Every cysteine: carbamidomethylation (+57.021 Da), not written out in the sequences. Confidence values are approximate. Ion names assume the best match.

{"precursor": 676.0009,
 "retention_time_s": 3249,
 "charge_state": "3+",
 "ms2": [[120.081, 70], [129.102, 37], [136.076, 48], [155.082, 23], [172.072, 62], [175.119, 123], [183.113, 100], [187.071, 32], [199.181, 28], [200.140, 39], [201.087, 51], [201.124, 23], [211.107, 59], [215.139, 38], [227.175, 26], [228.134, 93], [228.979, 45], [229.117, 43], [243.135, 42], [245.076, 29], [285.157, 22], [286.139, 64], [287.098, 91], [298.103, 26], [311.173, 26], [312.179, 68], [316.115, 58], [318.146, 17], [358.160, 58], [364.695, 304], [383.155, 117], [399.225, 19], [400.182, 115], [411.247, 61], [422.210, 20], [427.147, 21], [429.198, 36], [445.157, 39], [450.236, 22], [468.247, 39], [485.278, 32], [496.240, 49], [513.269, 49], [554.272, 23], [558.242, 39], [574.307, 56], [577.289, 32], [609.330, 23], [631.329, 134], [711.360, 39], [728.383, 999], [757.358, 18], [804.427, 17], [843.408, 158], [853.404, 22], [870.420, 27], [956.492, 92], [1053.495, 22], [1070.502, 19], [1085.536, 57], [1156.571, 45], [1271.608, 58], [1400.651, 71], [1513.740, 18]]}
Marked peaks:
Y immonium	136.08
int. PG	155.08
int. NG	172.07
y1	175.12
int. DA	187.07
int. II-CO	199.18
a2	200.14
int. AE	201.09
int. DI-CO	201.12
b2-NH3	211.11
int. IE-CO	215.14
int. II	227.18
b2	228.13
int. DI	229.12
int. IE	243.14
int. ED	245.08
b3	285.16
int. GDI	286.14
int. NGD	287.10
int. EDA-H2O	298.10
y2	312.18
int. EDA	316.12
int. PGY	318.15
int. IED	358.16
y6++	364.70
b4-NH3	383.16
int. GDII	399.23
b4	400.18
y3	411.25
y7++	422.21
int. IEDA	429.20
int. EDAE	445.16
b5-NH3	496.24
b5	513.27
int. PGYVH	554.27
y4	574.31
b6-NH3	609.33
y5	631.33
y6-NH3	711.36
y6	728.38
y13++	757.36
y7	843.41
b8-NH3	853.40
b8	870.42
y8	956.49
b10	1070.50
y9	1085.54
y10	1156.57
y11	1271.61
y12	1400.65
y13	1513.74
Top candidate: LNGDIIEDAEIDPGYVHR
How sure: 99%
Calculated mass: 2024.9803 Da; Mass error: +0.3 ppm; Intensity explained: 88%; Cleavages seen: 16 of 17; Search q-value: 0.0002; Order not shown by the fragments: L1-N2

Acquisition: Conditions of this sample: organism: Metallosphaera javensis and Candidatus Micrarchaeota ARM-1; material: whole cells; treatment: co-culture with symbiont ARM-1. Proteins were cut into peptides with trypsin. Instrument = Orbitrap Exploris 480; fragmentation = HCD.